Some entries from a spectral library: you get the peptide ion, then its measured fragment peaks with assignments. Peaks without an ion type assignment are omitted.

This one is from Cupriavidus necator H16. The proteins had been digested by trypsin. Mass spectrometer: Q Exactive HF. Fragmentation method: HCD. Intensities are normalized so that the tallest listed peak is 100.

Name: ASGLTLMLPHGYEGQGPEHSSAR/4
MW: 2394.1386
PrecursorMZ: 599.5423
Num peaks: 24
175.119 13 y(1)
198.088 36 b(3)-H2O
216.098 10 b(3)
346.179 21 int. TLM
504.559 18 y(14)^3+
536.910 34 y(15)^3+
557.282 9 y(5)
574.606 9 y(16)^3+
618.286 12 y(17)^3+
655.980 16 y(18)^3+
687.806 19 y(13)^2+
689.662 15 y(19)^3+
689.995 24 y(19)^3+ isotope
756.335 25 y(14)^2+
783.374 12 y(7)
795.856 16 y(15)-H2O^2+
796.356 23 y(15)-NH3^2+
804.862 100 y(15)^2+
840.396 16 y(8)
861.404 15 y(16)^2+
861.905 20 y(16)^2+ isotope
926.924 26 y(17)^2+
1154.517 13 y(11)
1374.605 14 y(13)
Chance of being right: 0.99

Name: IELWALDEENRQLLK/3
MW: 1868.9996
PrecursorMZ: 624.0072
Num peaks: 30
129.102 10 y(1)-H2O
130.086 16 y(1)-NH3
147.113 20 y(1)
159.092 24 imm(W)
215.139 81 a(2)
230.129 5 int. WA-CO
243.134 100 b(2)
258.124 10 int. WA
260.197 14 y(2)
272.176 14 int. LW-CO
300.171 18 int. LW
356.218 12 b(3)
371.208 13 int. LWA
500.251 5 int. ELWA
515.288 7 y(8)^2+
572.802 10 y(9)^2+
629.344 20 y(10)^2+
664.862 61 y(11)^2+
749.388 8 y(12)-NH3^2+
757.902 70 y(12)^2+
771.483 5 y(6)
814.444 77 y(13)^2+
869.960 6 y(14)-H2O^2+
870.461 7 y(14)-H2O^2+ isotope
878.965 32 y(14)^2+
900.528 5 y(7)
1029.570 12 y(8)
1144.597 20 y(9)
1257.682 15 y(10)
1328.720 17 y(11)
Chance of being right: 0.99

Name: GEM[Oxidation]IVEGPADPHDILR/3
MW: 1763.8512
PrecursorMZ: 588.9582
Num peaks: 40
155.082 8 int. GP
159.077 13 a(2)
175.119 21 y(1)
185.165 12 int. IV-CO
187.072 18 b(2)
201.124 13 int. VE-CO
213.160 7 int. IV
226.119 6 int. GPA
229.118 8 int. VE
233.132 22 int. M[Oxidation]I-CO
235.119 8 int. PH
261.127 11 int. M[Oxidation]I
266.114 8 int. EGP-H2O
277.085 6 int. EM[Oxidation]
284.124 16 int. EGP
288.203 7 y(2)
316.096 12 b(3)-H2O
327.190 19 y(5)^2+
334.107 65 b(3)
341.146 20 int. GPAD
360.195 9 int. M[Oxidation]IV
375.717 68 y(6)^2+
401.287 13 y(3)
419.197 10 a(4)
433.231 7 y(7)^2+
447.191 13 b(4)
482.262 6 b(5)-CH4SO
516.315 20 y(4)
517.276 31 y(9)^2+
545.786 53 y(10)^2+
601.302 27 y(11)-H2O^2+
610.308 20 y(11)^2+
653.374 12 y(5)
659.842 18 y(12)^2+
750.426 100 y(6)
865.452 15 y(7)
936.490 9 y(8)
1033.543 9 y(9)
1090.566 16 y(10)
1219.609 9 y(11)
Chance of being right: 0.99

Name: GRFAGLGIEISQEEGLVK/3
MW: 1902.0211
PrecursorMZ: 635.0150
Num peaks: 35
147.113 16 y(1)
173.129 4 int. IS-CO
201.123 6 int. IS
215.139 11 int. IE-CO
216.098 9 int. SQ
243.134 7 int. IE
246.181 13 y(2)
300.155 6 int. GIE
330.185 5 b(7)^2+
386.727 6 b(8)^2+
416.287 15 y(4)
436.722 5 y(8)-NH3^2+
445.237 4 y(8)^2+
451.248 7 b(9)^2+
489.257 5 b(5)
545.330 15 y(5)
574.346 6 a(6)
602.340 14 b(6)
656.367 4 y(6)-H2O
659.362 81 b(7)
674.372 32 y(6)
744.451 19 a(8)
772.446 40 b(8)
784.423 4 y(7)-H2O
785.406 11 y(7)-NH3
802.431 21 y(7)
871.454 4 y(8)-H2O
872.441 4 y(8)-NH3
873.497 14 a(9)
889.462 84 y(8)
901.489 100 b(9)
1002.547 31 y(9)
1014.573 10 b(10)
1113.581 7 y(10)-H2O
1131.588 18 y(10)
Chance of being right: 0.99

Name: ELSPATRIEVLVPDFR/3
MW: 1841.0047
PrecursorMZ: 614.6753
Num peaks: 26
169.134 9 int. VP-CO
173.129 6 int. LS-CO
175.119 10 y(1)
185.165 9 int. VL-CO
197.129 24 int. VP
201.124 10 int. LS
213.087 5 int. PD
213.160 6 int. VL
215.139 52 a(2)
225.123 18 b(2)-H2O
243.134 18 b(2)
267.637 17 y(4)^2+
312.155 11 b(3)-H2O
322.188 100 y(2)
517.244 6 y(4)-NH3
534.267 55 y(4)
633.336 14 y(5)
672.886 4 y(11)^2+
708.405 10 y(12)^2+
746.420 13 y(6)
756.931 61 y(13)^2+
800.447 54 y(14)^2+
845.488 7 y(7)
979.512 12 b(9)-H2O
1078.590 15 b(10)-H2O
1191.674 25 b(11)-H2O
Chance of being right: 0.99